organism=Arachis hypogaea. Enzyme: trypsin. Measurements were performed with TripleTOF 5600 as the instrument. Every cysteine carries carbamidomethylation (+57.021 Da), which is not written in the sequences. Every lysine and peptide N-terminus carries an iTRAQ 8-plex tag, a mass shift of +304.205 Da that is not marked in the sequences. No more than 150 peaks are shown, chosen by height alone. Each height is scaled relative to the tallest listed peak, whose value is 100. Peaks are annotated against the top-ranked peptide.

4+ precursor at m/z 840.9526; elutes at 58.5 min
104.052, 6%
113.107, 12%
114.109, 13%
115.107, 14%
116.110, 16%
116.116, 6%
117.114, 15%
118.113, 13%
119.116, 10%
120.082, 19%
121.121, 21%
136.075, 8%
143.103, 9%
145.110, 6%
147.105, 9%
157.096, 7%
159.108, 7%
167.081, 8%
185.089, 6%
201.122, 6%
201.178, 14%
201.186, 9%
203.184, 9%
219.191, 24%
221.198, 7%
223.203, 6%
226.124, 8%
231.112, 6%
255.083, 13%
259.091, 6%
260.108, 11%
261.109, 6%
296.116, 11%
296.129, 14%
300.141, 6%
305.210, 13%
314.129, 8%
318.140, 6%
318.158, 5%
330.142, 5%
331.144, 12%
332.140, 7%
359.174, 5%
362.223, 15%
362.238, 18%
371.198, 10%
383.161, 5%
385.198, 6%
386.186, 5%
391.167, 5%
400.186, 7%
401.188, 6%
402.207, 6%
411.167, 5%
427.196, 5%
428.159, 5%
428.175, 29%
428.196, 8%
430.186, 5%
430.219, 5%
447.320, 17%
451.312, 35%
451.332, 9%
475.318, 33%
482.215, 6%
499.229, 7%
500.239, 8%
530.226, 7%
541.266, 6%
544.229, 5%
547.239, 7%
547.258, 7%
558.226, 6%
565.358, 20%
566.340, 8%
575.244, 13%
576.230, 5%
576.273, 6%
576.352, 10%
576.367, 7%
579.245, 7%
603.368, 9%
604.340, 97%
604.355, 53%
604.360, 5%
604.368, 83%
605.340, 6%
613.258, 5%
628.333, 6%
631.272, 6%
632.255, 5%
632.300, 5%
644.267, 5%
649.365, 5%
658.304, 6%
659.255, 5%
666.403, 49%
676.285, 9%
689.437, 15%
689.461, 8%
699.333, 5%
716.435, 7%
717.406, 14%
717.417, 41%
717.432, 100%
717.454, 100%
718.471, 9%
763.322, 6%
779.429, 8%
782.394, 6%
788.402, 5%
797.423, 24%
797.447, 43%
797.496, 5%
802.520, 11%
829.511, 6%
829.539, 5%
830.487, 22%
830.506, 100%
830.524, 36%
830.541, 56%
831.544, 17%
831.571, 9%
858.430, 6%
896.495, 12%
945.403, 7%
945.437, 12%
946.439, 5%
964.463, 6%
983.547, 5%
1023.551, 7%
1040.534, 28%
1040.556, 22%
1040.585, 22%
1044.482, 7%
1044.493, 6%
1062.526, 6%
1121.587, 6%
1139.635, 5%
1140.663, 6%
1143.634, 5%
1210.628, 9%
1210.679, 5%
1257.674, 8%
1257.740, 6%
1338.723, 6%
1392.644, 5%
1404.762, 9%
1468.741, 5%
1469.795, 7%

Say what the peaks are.
451.312 y1 +K | 565.358 y2 +N | 666.403 y3 +T | 797.447 y4 +M | 983.547 y6 +SV | 1040.585 y7 +G | 1139.635 y8 +V | 1210.679 y9 +A | 1338.723 y10 +Q | 1469.795 y11 +M | 362.238 b1 +G | 475.318 b2 +L | 604.355 b3 +E | 717.454 b4 +L | 830.524 b5 +I | 1143.634 b8 +PSE | 1257.674 b9 +N | 1404.762 b10 +F | 779.429 y4-H2O | 1023.551 y7-NH3 | 447.320 a2 | 576.367 a3 | 331.144 int MQA | 359.174 int VMQ | 428.175 int PSEN | 575.244 int PSENF | 104.052 M immonium | 305.210 intact tag | 113.107 reporter | 114.109 reporter | 115.107 reporter | 116.110 reporter | 116.116 reporter | 117.114 reporter | 118.113 reporter | 119.116 reporter | 121.121 reporter

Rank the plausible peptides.
GLELIPSENFTSLSVMQAVGSVMTNK
Confidence: very high

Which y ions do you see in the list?
y1, y2, y3, y4, y6, y7, y8, y9, y10 and y11.